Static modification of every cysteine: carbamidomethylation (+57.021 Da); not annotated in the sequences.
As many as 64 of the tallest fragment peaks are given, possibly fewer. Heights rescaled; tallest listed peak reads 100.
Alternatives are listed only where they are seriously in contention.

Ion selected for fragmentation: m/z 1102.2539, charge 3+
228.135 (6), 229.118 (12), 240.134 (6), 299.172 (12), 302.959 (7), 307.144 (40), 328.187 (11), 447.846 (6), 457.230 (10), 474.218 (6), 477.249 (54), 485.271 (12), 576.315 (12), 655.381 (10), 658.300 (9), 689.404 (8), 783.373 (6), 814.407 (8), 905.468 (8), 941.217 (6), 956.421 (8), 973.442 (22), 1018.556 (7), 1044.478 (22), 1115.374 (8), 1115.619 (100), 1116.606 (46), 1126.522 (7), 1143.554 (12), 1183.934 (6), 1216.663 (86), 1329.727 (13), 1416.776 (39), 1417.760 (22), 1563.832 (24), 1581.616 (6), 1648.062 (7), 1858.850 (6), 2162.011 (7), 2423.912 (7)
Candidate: LDVENSSEVAVSVLNALFSITPLSELVGLCK as its M+1 isotope - 90%
Modified residues: only the fixed ones
Calculated monoisotopic mass: 3302.7320 Da
Protein match: Condensin complex subunit 3 (NCAPG, Q9BPX3)
Protein positions: 288-318
Organism: Homo sapiens
Stretches of unproven order: L1-D2, N5-S6, S7-V9, S12-L17, S24-E25, G28-L29, C30-K31
Identified fragments: int(LN) 228.14, b2 229.12, int(LNA) 299.17, y2 307.14, b3 328.19, b4 457.23, y4 477.25, y5 576.32, b6 658.30, y6 689.40, y8 905.47, b9-NH3 956.42, b9 973.44, y9 1018.56, b10 1044.48, y10 1115.62, b11-NH3 1126.52, b11 1143.55, y11 1216.66, y12 1329.73, y13 1416.78, y14 1563.83

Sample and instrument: The sample analysed here came from Homo sapiens. Sample details: material: cell line; strain: JHOS4. Proteins were digested with trypsin. Fragmentation was done with HCD.